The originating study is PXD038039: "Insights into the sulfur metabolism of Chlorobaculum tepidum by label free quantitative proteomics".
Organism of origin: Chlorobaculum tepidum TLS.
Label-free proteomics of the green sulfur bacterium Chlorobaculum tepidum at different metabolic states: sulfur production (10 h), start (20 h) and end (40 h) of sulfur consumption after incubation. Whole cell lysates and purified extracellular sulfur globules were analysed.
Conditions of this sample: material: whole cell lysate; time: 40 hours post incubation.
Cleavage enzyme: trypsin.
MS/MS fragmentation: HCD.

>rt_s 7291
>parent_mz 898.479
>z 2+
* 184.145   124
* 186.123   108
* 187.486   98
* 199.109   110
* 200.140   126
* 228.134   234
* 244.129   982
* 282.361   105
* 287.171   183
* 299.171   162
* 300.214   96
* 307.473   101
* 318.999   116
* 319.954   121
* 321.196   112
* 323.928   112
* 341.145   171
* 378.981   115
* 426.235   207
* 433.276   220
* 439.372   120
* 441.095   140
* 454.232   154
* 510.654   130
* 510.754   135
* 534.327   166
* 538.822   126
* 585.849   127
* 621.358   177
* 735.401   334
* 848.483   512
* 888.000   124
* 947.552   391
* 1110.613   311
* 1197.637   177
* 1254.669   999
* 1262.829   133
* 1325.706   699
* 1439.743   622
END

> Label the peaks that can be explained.
433.276 y4
534.327 y5
621.358 y6
735.401 y7
848.483 y8
947.552 y9
1110.613 y10
1197.637 y11
1254.669 y12
1325.706 y13
1439.743 y14
244.129 b3
454.232 b5-NH3
186.123 internal GK
200.140 internal LN-CO
228.134 internal LN
287.171 internal TGK
299.171 internal LNA

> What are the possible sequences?
* SGVLNAGSYVLNSTTGKK, probability 99%

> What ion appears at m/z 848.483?
The signal at m/z 848.483 corresponds to y8, namely the last 8 residues (LNSTTGKK), charge 1+.

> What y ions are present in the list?
y4, y5, y6, y7, y8, y9, y10, y11, y12, y13 and y14.

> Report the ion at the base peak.
mz=1254.669; ion=y12; description=the last 12 residues (GSYVLNSTTGKK), charge 1+

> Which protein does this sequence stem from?
Elongation factor G (fusA-1, Q8KAG9), residues 340 to 357.